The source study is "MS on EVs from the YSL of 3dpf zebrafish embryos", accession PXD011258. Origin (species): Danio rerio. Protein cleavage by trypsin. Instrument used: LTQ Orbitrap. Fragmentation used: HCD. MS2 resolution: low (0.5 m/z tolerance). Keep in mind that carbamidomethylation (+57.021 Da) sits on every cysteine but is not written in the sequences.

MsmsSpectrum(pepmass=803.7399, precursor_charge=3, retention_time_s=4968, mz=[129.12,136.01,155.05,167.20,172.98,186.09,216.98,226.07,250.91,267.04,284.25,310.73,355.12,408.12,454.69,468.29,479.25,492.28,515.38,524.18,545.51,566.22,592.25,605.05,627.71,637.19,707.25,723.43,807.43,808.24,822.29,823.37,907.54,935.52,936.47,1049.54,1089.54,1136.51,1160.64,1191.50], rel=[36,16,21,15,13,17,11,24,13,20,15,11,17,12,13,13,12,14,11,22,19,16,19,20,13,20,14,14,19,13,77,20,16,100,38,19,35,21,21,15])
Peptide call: [+42.0106]-AVEHLDDLPGALSELSDLHAHK (70%) or none of these (30%)
Observed mass: 2408.198 Da
Fragment assignments: 129.12 [y1-H2O]; 284.25 [y2]; 355.12 [y3]; 468.29 [b8^2]; 479.25 [b4]; 492.28 [y4]; 545.51 [b10^2]; 592.25 [b5]; 637.19 [b12^2]; 707.25 [b6]; 807.43 [y7]; 808.24 [y7 iso1]; 822.29 [b7]; 823.37 [b7 iso1]; 907.54 [a8]; 935.52 [b8]; 936.47 [b8 iso1]; 1049.54 [y9]; 1089.54 [b10]; 1136.51 [y10]; 1160.64 [b11]